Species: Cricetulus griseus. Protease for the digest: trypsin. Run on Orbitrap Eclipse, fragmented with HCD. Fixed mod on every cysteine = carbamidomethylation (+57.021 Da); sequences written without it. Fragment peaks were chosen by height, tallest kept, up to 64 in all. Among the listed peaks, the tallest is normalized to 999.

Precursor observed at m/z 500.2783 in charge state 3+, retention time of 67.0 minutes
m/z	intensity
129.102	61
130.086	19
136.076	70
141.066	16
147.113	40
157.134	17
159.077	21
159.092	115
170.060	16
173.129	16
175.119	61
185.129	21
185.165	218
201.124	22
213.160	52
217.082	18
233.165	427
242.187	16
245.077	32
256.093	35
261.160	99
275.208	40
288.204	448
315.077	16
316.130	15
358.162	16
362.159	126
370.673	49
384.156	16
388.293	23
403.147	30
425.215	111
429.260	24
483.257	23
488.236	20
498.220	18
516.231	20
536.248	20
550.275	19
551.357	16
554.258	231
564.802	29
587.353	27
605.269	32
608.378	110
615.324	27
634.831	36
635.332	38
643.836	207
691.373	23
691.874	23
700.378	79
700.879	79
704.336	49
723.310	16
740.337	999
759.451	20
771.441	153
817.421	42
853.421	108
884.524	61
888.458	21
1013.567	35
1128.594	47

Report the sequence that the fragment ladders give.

Neutral precursor mass: 1497.813 Da, from m/z 500.2783 at charge 3+.

In the y series, reading runs from the C-terminus and begins at water plus a proton (19.018):
y1 147.113: +128.095 = K
y2 275.208: +128.095 = K
y3 388.293: +113.085 = L/I
y4 551.357: +163.064 = Y
y5 608.378: +57.021 = G
y6 771.441: +163.063 = Y
y7 884.524: +113.083 = L/I
y8 1013.567: +129.043 = E
y9 1128.594: +115.027 = D
The gap from the last y ion to the whole peptide (MH+) is 370.23, which corresponds to residues left unassigned

The steps fix [gap 370.23]DELYGYLKK, where a mass stands for residues that they leave open. I and L are not distinguished.

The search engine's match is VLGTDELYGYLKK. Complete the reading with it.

- VLGT: calculated 370.222, observed 370.23
Total: 1497.808 Da calculated, 1497.813 Da from the precursor.

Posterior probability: 99%
Identified fragments: 129.10 y1-H2O, 130.09 y1-NH3, 136.08 imm(Y), 147.11 y1, 185.17 a2, 213.16 b2, 242.19 a3, 275.21 y2, 358.16 internal-DEL, 384.16 internal-YGY, 388.29 y3, 403.15 internal-GTDE, 551.36 y4, 564.80 y9++, 608.38 y5, 615.32 y10++, 634.83 y11-H2O++, 635.33 y11-H2O++ isotope, 643.84 y11++, 691.37 y12-H2O++, 691.87 y12-H2O++ isotope, 700.38 y12++, 700.88 y12++ isotope, 771.44 y6, 884.52 y7, 1013.57 y8, 1128.59 y9
Further peaks fit a co-eluting peptide: FLWESYR (2+, m/z 500.75): 175.12 y1, 261.16 b2, 425.22 y3, 554.26 y4, 740.34 y5, 853.42 y6